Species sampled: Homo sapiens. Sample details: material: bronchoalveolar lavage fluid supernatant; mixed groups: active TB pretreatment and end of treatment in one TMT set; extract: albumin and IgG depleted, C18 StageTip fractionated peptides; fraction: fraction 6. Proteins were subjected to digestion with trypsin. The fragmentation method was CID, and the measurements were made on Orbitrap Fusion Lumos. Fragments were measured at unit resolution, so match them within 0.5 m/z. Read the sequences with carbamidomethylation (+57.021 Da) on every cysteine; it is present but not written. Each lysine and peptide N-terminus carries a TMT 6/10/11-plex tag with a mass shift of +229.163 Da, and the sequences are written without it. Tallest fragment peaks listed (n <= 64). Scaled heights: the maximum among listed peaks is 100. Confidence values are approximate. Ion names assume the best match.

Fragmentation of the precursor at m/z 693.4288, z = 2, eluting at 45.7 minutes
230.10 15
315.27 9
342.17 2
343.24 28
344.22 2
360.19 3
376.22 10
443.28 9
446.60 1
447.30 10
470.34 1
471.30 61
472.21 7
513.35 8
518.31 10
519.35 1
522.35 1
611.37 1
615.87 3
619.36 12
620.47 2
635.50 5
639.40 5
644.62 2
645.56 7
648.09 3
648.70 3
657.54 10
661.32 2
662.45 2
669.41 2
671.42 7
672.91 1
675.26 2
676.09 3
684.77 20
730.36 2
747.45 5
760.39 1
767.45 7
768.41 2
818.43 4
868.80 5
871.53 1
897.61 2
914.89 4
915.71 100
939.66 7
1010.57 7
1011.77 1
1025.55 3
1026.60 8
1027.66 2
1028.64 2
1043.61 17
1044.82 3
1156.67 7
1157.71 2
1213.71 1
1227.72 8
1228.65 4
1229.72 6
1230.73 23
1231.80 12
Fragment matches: 376.22: y1; 447.30: y2; 518.31: y3; 619.36: y4; 747.45: y5; 818.43: y6; 915.71: y7; 1043.61: y8; 343.24: b1; 471.30: b2; 639.40: b4; 767.45: b5; 939.66: b7; 1010.57: b8; 730.36: y5-17; 1025.55: y8-18; 1026.60: y8-17; 513.35: y8-18(2+); 315.27: a1; 443.28: a2; 472.21: b2 iso1; 519.35: y3 iso1; 620.47: y4 iso1; 768.41: b5 iso1; 1011.77: b8 iso1; 1027.66: y8-17 iso1
Hits:
  LQPAQTAAK (confidence 0.99)
Mods: only the fixed ones
Elemental formula: C56[13C]8H110N14[15N]2O17
Calculated mass: 1384.8444 Da
Precursor mass error: -1.0 ppm
Intensity explained: 65%
Neutral mass: 1384.843 Da
Order taken from the database: none